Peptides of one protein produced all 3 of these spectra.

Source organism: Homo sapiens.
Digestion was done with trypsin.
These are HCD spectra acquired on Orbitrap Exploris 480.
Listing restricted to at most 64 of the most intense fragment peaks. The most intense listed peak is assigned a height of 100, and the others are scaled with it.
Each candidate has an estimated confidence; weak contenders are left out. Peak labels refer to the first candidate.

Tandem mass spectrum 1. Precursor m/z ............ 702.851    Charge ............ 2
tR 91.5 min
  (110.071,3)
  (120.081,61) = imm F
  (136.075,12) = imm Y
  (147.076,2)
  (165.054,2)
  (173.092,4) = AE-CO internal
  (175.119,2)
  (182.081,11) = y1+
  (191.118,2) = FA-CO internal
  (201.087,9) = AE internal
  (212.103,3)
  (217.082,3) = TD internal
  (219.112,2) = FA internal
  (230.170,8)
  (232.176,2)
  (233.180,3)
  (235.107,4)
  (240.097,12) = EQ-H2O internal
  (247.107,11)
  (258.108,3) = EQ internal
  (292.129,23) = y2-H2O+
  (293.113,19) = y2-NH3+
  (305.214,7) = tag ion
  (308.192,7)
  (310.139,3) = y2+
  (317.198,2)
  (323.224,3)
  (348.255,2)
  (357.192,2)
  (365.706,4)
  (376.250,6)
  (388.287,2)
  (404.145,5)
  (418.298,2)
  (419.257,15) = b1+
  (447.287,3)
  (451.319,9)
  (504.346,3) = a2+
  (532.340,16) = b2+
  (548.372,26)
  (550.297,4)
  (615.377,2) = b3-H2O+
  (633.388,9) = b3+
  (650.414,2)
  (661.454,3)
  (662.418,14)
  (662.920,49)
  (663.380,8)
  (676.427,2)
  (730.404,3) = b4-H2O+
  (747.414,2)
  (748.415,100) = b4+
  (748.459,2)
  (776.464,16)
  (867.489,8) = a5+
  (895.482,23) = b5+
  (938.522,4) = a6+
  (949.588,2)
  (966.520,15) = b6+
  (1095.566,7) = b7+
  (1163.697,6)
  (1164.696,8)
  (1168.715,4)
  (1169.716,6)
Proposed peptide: (+304.21)-NLTDFAEQY 99%

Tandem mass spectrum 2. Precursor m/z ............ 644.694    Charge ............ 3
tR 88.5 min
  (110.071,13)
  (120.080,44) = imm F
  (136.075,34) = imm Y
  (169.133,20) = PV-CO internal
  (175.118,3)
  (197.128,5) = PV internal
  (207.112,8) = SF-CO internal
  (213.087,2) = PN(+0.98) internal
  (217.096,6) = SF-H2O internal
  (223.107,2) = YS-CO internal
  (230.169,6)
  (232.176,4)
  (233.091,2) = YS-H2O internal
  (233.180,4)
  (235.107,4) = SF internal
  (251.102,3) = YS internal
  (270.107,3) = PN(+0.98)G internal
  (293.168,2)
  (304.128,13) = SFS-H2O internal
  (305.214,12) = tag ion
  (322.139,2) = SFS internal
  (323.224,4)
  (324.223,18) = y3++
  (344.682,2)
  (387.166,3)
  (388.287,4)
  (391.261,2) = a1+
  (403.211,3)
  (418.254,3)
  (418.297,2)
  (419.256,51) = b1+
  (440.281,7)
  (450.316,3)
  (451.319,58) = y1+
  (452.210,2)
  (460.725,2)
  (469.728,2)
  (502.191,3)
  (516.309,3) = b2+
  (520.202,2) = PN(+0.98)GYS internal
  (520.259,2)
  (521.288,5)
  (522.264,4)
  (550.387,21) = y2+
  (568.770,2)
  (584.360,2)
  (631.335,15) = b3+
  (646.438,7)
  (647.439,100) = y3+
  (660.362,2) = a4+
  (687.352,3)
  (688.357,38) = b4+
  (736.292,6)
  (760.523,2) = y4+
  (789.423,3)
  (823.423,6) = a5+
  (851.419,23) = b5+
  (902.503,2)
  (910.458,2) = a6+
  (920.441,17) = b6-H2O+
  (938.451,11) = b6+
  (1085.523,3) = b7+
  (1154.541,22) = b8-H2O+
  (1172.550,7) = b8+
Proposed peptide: (+304.21)-NPN(+0.98)GYSFSIPVK(+304.21) 99%

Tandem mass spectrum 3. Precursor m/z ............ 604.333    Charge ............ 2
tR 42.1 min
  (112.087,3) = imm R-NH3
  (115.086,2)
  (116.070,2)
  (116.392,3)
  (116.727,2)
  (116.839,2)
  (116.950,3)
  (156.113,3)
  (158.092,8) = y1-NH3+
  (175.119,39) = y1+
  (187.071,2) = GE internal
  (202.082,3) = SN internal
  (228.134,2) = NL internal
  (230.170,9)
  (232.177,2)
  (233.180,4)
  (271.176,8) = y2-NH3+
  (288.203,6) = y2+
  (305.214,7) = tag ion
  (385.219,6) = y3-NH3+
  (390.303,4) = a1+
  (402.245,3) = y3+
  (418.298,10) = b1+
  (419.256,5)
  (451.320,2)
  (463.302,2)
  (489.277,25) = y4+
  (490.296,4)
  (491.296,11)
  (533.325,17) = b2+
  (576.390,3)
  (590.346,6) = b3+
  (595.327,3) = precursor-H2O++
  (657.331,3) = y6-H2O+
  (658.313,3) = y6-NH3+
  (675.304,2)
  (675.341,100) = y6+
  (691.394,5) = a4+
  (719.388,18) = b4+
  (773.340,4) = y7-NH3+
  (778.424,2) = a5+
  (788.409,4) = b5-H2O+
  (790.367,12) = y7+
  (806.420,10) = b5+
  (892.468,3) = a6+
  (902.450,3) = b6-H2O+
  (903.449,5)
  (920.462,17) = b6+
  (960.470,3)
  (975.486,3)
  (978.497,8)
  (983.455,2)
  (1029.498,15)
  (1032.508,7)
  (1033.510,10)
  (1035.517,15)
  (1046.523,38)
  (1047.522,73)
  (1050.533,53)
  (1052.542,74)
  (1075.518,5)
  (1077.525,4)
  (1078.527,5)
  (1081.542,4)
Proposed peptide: (+304.21)-LN(+0.98)GESNLR 99%

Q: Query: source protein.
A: Apolipoprotein B-100 (APOB, P04114).